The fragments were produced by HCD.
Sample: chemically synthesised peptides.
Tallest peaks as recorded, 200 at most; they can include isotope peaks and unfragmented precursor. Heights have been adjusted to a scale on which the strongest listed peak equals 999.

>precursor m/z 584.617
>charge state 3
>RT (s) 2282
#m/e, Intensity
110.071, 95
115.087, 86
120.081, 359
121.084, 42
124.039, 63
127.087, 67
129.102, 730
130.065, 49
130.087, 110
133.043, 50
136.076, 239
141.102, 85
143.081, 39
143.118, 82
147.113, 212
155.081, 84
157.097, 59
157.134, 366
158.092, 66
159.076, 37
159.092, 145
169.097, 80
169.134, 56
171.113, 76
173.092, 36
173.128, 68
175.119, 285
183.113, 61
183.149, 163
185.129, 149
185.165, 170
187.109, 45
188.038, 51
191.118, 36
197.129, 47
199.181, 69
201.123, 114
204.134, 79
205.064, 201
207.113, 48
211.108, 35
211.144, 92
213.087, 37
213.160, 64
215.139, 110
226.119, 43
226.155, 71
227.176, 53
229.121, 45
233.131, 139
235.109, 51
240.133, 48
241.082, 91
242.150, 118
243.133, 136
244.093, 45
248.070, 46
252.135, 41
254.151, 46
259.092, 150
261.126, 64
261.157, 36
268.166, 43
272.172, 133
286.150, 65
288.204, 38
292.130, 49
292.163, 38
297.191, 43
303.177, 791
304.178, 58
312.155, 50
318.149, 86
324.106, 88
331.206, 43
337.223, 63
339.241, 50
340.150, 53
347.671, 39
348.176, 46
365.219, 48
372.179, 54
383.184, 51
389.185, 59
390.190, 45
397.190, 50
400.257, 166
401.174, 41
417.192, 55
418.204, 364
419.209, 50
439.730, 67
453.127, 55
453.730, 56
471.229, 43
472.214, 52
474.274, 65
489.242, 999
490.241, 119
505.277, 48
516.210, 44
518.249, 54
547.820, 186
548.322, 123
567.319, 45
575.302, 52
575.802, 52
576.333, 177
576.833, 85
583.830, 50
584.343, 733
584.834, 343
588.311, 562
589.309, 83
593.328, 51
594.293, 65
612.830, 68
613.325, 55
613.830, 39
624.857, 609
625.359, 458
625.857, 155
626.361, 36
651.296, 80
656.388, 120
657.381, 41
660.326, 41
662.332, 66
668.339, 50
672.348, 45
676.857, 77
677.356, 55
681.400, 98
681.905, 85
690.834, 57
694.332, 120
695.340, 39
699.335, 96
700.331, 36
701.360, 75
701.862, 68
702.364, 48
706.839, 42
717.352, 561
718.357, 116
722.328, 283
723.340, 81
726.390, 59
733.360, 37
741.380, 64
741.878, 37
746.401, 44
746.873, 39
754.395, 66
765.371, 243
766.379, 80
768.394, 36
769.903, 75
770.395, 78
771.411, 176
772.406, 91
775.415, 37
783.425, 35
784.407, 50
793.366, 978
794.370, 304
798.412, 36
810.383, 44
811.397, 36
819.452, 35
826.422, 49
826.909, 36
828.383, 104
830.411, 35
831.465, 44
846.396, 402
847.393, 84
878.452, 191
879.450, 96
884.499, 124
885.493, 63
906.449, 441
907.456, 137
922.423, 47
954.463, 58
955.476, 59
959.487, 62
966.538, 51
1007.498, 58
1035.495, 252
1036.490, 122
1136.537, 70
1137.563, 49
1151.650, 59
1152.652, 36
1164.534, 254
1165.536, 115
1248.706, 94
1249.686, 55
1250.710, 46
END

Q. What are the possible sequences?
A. MERYAAALEEVADGAR, high, 99%

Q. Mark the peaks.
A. 489.24 (y5), 793.37 (b7), 303.18 (y3), 588.31 (y6), 717.35 (y7), 906.45 (b8), 846.40 (y8), 157.13 (internal AL-CO), 418.20 (y4), 794.37 (b7 isotope), 175.12 (y1), 722.33 (b6), 1164.53 (b10), 1035.50 (b9), 765.37 (a7), 136.08 (imm. Y), 878.45 (a8), 259.09 (internal EE), 185.13 (internal AL), 907.46 (b8 isotope), 243.13 (internal LE), 1036.49 (b9 isotope), 694.33 (a6), 490.24 (y5 isotope), 718.36 (y7 isotope), 1165.54 (b10 isotope), 215.14 (internal LE-CO), 828.38 (y8-H2O), 879.45 (a8 isotope), 241.08 (internal EE-H2O), 115.09 (internal AA-CO), 847.39 (y8 isotope), 589.31 (y6 isotope), 143.12 (internal VA-CO), 651.30 (b5), 766.38 (a7 isotope), 171.11 (internal VA), 1136.54 (a10), 158.09 (y1-NH3), 286.15 (y3-NH3), 959.49 (y9), 304.18 (y3 isotope), 1007.50 (a9), 453.73 (b8^2), 417.19 (b3), 518.25 (b9^2), 372.18 (internal LEE), 472.21 (y5-NH3), 235.11 (internal YA), 397.19 (b7^2), 419.21 (y4 isotope), 207.11 (internal YA-CO), 244.09 (internal ADG), 471.23 (y5-H2O), 401.17 (y4-NH3), 143.08 (internal AA), 695.34 (a6 isotope)

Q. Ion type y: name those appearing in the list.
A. y1, y3, y4, y5, y6, y7, y8 and y9.

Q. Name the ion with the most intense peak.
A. The peak at m/z 489.242 is the ion y5, which here means the last 5 residues (ADGAR), charge 1+.

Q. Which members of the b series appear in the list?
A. b3, b5, b6, b7, b8, b9 and b10.

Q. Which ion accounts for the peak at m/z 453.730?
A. The ion b8^2 gives the peak at m/z 453.730; it corresponds to the first 8 residues (MERYAAAL), charge 2+.